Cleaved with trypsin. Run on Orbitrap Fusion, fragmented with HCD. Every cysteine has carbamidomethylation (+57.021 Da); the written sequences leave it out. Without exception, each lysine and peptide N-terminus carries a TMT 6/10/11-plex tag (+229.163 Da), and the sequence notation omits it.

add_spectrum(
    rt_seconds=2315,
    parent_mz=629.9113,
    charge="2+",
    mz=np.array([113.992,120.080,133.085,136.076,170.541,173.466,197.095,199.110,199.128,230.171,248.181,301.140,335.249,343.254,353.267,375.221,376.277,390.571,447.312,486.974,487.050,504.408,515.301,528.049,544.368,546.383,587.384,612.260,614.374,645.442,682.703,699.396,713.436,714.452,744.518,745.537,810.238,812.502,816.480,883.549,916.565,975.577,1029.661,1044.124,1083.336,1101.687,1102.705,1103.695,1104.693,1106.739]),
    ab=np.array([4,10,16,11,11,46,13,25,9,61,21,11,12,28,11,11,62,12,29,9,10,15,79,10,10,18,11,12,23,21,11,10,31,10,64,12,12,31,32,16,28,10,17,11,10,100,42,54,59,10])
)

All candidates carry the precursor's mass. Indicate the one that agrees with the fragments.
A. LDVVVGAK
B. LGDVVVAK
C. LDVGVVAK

B

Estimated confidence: 99%
Matched peaks: 376.277 = y1+, 447.312 = y2+, 546.383 = y3+, 645.442 = y4+, 744.518 = y5+, 916.565 = y7+, 343.254 = b1+, 515.301 = b3+, 614.374 = b4+, 713.436 = b5+, 812.502 = b6+, 883.549 = b7+, 230.171 = tag ion